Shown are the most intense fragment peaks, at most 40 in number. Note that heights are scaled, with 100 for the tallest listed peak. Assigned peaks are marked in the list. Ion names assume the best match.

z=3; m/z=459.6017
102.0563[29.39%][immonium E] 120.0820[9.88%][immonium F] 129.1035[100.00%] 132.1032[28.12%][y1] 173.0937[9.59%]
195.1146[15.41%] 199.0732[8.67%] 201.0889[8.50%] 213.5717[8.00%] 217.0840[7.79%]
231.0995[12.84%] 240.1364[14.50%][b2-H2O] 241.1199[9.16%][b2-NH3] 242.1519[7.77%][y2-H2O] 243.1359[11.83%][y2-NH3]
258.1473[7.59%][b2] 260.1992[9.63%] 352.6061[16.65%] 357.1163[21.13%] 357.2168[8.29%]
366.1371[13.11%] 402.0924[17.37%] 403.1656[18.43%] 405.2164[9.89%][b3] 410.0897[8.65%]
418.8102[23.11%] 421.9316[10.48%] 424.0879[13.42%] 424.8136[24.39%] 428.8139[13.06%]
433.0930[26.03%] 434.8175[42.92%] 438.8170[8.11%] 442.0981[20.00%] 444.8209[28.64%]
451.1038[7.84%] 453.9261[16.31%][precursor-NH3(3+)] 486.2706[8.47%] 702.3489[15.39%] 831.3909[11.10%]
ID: KEFKEVEKVQL
P(correct): 0.90
Modified residues: none; Molecular formula: C63H105N15O19; Precursor mass error: +8.8 ppm; Share of listed intensity explained: 21%; Bonds covered: 3 of 10; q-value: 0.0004; Protein: Protein FAM228B (FAM228B, P0C875); Residues: 183-193; Protein's organism: Homo sapiens; Neutral mass: 1375.783 Da; Residues the ladder does not order: K1-E2, K4-Q10

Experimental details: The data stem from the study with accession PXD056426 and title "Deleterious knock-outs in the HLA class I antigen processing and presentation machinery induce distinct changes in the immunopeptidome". The sample analysed here came from Homo sapiens. Sample conditions: strain: HAP1; material: cultured cells; extract: HLA class I immunopeptides (W6/32 immunoprecipitation). No enzymatic digestion preceded the measurement of these peptides. Which instrument and fragmentation? Q Exactive HF and HCD.